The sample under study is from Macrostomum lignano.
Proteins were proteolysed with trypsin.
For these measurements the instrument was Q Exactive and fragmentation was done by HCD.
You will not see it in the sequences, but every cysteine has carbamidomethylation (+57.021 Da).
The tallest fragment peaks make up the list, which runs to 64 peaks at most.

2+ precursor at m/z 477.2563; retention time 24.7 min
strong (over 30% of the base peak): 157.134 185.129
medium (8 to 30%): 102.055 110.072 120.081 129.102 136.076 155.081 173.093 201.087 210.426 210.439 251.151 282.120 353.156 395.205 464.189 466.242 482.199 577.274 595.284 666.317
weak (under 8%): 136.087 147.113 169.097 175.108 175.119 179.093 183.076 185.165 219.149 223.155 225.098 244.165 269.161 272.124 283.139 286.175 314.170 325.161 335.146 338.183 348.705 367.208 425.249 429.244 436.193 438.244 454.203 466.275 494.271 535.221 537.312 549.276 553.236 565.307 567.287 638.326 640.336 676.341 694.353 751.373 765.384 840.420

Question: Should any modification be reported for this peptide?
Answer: No, none.

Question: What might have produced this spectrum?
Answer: LAEAGSHLVG
ID confidence: 98%

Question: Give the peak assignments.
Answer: {"y2": 175.11, "y4": 425.25, "y7": 640.34, "y9": 840.42, "b2": 185.13, "b3": 314.17, "b7": 666.32, "y5-H2O": 494.27, "y8-H2O": 751.37, "a2": 157.13, "a3": 286.18, "a7": 638.33, "internal AEA": 272.12, "internal GSH": 282.12, "internal SHL": 338.18, "internal AGSH": 353.16, "internal GSHL": 395.21, "imm. E": 102.06, "imm. H": 110.07}

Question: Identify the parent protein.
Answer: Perilipin (A0A1I8IAZ3), residues 356 to 365; it is shared, with other genes numbering 3.

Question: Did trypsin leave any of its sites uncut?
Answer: No missed cleavages.

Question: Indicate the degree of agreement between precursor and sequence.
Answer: The m/z calculates to 477.2562, so the error is +0.3 ppm.

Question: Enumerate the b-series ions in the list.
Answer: b2, b3 and b7.